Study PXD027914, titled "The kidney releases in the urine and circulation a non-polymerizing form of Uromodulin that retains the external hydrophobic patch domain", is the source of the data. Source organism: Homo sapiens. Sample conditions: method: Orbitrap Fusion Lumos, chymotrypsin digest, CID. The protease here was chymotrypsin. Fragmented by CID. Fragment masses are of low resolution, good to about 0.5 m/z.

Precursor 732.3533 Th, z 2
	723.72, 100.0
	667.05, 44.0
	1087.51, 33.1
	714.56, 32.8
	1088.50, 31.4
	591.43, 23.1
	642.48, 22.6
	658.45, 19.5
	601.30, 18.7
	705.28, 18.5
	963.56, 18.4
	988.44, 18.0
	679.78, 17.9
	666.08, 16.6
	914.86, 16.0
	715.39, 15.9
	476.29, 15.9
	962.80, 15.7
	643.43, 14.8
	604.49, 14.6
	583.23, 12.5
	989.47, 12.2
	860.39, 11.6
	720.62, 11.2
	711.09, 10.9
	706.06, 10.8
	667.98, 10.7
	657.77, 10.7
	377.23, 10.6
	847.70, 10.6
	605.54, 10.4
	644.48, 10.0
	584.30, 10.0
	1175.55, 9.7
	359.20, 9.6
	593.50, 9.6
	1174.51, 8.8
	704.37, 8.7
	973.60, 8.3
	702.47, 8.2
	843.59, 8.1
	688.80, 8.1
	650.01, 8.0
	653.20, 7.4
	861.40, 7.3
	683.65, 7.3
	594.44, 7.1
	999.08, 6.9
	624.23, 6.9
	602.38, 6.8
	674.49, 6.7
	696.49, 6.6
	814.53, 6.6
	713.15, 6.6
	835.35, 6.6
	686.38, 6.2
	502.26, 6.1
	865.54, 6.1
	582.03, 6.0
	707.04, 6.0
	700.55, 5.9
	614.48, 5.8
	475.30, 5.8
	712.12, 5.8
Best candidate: DWEAKETQVSGTL, almost certain, 99%
PTMs: none; Mass error: -1.3 ppm; Share of listed intensity explained: 35%; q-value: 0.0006; Organism: Homo sapiens; Neutral mass: 1462.692 Da; Order not shown by the fragments: D1-W2, E3-A4, K5-E6, G11-T12
Assigned peaks: 377.23 [y4]; 476.29 [y5]; 705.28 [y7]; 582.03 [y11(2+)]; 502.26 [b4]; 860.39 [b7]; 988.44 [b8]; 1087.51 [b9]; 1174.51 [b10]; 667.05 [b12(2+)]; 359.20 [y4-H2O]; 723.72 [precursor-H2O(2+)]; 861.40 [b7 M+1]; 989.47 [b8 M+1]